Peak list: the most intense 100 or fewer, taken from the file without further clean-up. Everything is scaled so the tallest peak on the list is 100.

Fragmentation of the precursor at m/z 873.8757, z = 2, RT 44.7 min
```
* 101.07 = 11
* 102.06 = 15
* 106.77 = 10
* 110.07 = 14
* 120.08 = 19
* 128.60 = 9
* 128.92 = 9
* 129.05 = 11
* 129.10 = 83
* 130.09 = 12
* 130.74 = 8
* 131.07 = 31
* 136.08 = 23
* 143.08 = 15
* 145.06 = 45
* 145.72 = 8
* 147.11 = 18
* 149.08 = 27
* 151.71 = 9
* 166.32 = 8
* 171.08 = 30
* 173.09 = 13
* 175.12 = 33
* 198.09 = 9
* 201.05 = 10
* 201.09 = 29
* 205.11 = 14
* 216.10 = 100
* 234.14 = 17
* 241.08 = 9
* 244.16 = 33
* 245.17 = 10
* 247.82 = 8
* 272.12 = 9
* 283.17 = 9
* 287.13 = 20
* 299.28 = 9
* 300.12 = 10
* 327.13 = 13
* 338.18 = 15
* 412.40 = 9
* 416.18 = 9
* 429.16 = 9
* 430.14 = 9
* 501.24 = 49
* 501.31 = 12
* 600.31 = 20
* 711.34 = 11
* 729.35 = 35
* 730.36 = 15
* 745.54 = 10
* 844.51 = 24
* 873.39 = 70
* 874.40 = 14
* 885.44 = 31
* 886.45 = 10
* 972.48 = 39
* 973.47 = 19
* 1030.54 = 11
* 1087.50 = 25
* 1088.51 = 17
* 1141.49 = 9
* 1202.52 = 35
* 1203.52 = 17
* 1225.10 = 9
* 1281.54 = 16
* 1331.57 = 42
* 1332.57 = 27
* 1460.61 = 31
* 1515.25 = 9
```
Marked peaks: 175.12: y1 +R, 338.18: y2 +Y, 501.24: y3 +Y, 600.31: y4 +V, 729.35: y5 +E, 885.44: y7 +GV, 972.48: y8 +S, 1087.50: y9 +D, 1202.52: y10 +D, 1331.57: y11 +E, 1460.61: y12 +E, 145.06: b2 +SG, 216.10: b3 +A, 287.13: b4 +A, 416.18: b5 +E, 711.34: y5-H2O, 198.09: b3-H2O, 143.08: internal AA, 173.09: internal AE-CO, 201.09: internal AE, 272.12: internal AAE, 327.13: internal YY, 102.06: imm(E), 136.08: imm(Y), 730.36: y5 iso1, 886.45: y7 iso1, 973.47: y8 iso1, 1088.51: y9 iso1, 1203.52: y10 iso1, 1332.57: y11 iso1
Hits: {"SGAAEEDDSGVEVYYR": "99%"}
Mods: none | Molecular formula: C73H107N19O31 | Precursor error: -0.7 ppm | Backbone bonds with an ion: 13 of 15 | From protein: Protein RRP5 homolog (Pdcd11, Q6NS46) | Location: 1482-1497 | Precursor neutral mass: 1745.737 Da | Residues whose order the peaks leave open: S1-G2, G10-V11

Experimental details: Species: Mus musculus. The sample: strain: Fh1-/- clone 1 cell line; material: cells; genotype: Fh1 knockout; time: 48 hours culture; extract: RIME immunoprecipitation, on-bead tryptic digest. Proteolytic enzyme: trypsin. Instrument = Q Exactive HF; fragmentation = HCD.